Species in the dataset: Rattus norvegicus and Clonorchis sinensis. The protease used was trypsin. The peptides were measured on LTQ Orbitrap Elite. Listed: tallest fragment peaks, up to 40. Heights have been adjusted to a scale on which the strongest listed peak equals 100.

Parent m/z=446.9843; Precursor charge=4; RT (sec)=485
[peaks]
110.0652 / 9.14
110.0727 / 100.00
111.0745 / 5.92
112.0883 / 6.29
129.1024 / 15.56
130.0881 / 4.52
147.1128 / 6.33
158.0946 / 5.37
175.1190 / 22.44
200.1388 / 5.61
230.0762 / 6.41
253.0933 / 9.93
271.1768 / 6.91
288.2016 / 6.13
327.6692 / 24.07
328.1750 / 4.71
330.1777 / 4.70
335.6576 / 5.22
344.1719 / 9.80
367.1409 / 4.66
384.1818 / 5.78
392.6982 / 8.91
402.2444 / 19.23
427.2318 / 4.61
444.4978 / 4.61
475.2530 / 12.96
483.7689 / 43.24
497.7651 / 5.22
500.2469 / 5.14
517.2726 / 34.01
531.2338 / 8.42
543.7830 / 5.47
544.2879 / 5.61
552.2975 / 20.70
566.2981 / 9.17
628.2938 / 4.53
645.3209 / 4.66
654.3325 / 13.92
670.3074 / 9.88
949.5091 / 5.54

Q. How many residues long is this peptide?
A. 14 amino acid residues.

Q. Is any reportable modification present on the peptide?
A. No reportable modification.

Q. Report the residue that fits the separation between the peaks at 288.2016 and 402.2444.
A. The spacing of 114.0428 matches asparagine (N), whose residue mass is 114.0429.

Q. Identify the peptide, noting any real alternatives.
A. RMNERPPLHHDNLR
Reliability: high, 99%

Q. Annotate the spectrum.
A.
ion	m/z
imm H	110.0727
imm H+i	111.0745
imm R-NH3	112.0883
y1-NH3	158.0946
y1	175.1190
DN internal	230.0762
HD internal	253.0933
y2-NH3	271.1768
y2	288.2016
y5(2+)	327.6692
b5-NH3(2+)	335.6576
b5(2+)	344.1719
b3-H2O	384.1818
b6(2+)	392.6982
y3	402.2444
b8(2+)	497.7651
y4-NH3	500.2469
y4	517.2726
b4	531.2338
b9(2+)	566.2981
y5	654.3325
b5-NH3	670.3074

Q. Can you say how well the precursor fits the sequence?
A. A theoretical m/z of 446.9826 puts the error at +3.8 ppm.

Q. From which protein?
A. Leukotriene-A4 hydrolase (CLF_103297, G7Y9I2, Clonorchis sinensis), residues 507 to 520.

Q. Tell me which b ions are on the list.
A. b4, b5, b6, b8 and b9.

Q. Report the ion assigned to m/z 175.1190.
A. The ion observed at m/z 175.1190 is y1. It represents the last residue (R), charge 1+.